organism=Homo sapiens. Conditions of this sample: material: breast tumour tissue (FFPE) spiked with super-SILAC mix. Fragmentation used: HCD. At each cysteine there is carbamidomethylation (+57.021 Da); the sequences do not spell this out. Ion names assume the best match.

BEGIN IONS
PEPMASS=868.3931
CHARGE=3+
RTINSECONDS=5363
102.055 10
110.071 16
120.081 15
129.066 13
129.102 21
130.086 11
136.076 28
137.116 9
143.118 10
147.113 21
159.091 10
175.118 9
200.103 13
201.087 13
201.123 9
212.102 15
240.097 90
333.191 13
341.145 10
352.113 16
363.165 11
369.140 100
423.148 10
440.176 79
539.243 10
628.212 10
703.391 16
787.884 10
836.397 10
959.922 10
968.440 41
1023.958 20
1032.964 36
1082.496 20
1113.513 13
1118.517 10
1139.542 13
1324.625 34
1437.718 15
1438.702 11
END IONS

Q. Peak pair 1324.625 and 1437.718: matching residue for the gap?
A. The step is 113.093; leucine or isoleucine (L/I) has residue mass 113.084 and matches it.

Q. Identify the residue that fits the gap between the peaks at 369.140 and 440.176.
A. That is a gap of 71.036, so it matches alanine (A) (residue mass 71.037).

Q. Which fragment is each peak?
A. E immonium at 102.055 | H immonium at 110.071 | y1-H2O at 129.102 | y1-NH3 at 130.086 | Y immonium at 136.076 | y1 at 147.113 | W immonium at 159.091 | internal EA at 201.087 | a2 at 212.102 | b2 at 240.097 | y2 at 333.191 | a3 at 341.145 | b3-NH3 at 352.113 | b3 at 369.140 | b4-NH3 at 423.148 | b4 at 440.176 | b5 at 539.243 | y5 at 703.391 | y13++ at 787.884 | y17-NH3++ at 959.922 | y17++ at 968.440 | y18-H2O++ at 1023.958 | y18++ at 1032.964 | y19++ at 1082.496 | y9 at 1139.542 | y11 at 1324.625 | y12 at 1437.718

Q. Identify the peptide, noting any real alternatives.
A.
1. [Gln->pyro-Glu]-QQEAVEGGCSHLGQSYADRDVWK | 0.99

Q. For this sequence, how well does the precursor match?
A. Against the calculated m/z of 868.3908, the error is +2.6 ppm.